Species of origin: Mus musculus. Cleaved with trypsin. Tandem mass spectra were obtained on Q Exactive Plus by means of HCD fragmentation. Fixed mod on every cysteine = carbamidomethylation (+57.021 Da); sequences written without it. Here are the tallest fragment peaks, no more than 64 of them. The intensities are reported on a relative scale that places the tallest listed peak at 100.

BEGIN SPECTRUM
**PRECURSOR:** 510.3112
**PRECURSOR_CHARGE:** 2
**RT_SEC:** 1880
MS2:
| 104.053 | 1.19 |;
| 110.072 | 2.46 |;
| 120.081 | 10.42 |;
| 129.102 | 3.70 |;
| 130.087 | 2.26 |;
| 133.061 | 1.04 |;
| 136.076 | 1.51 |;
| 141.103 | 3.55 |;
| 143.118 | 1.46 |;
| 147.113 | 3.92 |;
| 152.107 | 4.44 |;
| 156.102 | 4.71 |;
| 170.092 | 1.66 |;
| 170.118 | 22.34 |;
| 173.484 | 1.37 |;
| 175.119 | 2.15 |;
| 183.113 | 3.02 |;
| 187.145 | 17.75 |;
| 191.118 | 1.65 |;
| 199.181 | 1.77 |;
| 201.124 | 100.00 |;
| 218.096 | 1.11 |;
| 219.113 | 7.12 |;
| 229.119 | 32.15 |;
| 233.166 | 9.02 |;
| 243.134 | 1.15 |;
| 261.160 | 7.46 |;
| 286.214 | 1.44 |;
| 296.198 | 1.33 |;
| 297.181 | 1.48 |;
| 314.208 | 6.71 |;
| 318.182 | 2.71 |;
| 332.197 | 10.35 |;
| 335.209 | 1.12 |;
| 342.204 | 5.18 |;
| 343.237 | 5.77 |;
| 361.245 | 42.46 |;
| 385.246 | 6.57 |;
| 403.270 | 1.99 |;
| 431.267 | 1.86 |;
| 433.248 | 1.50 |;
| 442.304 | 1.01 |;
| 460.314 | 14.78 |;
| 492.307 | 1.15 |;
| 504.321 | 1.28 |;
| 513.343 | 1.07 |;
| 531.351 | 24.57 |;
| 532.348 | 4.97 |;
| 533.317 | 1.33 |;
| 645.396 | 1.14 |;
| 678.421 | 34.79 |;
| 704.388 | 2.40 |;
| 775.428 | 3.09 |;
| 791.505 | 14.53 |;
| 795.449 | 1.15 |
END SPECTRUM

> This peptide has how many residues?
Residue count: 8.

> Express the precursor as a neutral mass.
Evaluating 2 × (m/z − 1.00728) gives 1018.608 Da.

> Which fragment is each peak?
  147.113 y1
  361.245 y2
  460.314 y3
  531.351 y4
  678.421 y5
  791.505 y6
  229.119 b2
  342.204 b3
  129.102 y1-H2O
  130.087 y1-NH3
  343.237 y2-H2O
  442.304 y3-H2O
  513.343 y4-H2O
  201.124 a2
  314.208 a3
  191.118 internal FA-CO
  219.113 internal FA
  233.166 internal IF-CO
  261.160 internal IF
  318.182 internal FAV
  332.197 internal IFA
  385.246 internal AVK(+86.04)
  431.267 internal IFAV
  120.081 imm(F)

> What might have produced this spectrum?
  DIIFAVK(+86.04)K - 90%

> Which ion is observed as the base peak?
m/z 201.124 is due to a2, that is, the first 2 residues (DI), charge 1+, minus CO.

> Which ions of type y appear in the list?
y1, y2, y3, y4, y5 and y6.

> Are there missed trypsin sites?
There are none.